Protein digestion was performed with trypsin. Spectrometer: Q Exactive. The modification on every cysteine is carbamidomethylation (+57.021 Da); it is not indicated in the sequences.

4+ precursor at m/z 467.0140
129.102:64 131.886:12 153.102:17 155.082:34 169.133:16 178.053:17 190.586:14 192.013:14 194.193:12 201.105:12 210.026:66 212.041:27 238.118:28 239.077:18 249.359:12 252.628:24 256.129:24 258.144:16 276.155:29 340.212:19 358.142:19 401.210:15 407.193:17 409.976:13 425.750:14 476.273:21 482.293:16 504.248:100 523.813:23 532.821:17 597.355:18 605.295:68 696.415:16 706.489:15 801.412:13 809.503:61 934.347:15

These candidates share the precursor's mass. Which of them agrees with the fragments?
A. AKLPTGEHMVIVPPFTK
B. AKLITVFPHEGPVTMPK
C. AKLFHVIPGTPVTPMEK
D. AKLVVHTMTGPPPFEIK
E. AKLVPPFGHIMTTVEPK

Candidate C, AKLFHVIPGTPVTPMEK. Matched b and y fragment ions: 0 for A, 0 for B, 12 for C, 0 for D and 0 for E.

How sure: near certain, 99%
Assignments: 504.248 = y4; 605.295 = y5; 129.102 = y1-H2O; 809.503 = b7; 155.082 = int(PG); 276.155 = y2; 238.118 = int(PGT-H2O); 256.129 = int(PGT); 252.628 = y4++; 523.813 = b10-H2O++; 358.142 = int(PME); 597.355 = b5; 532.821 = b10++; 407.193 = y3; 482.293 = b9++; 258.144 = y2-H2O; 696.415 = b6; 401.210 = y7++; 801.412 = y7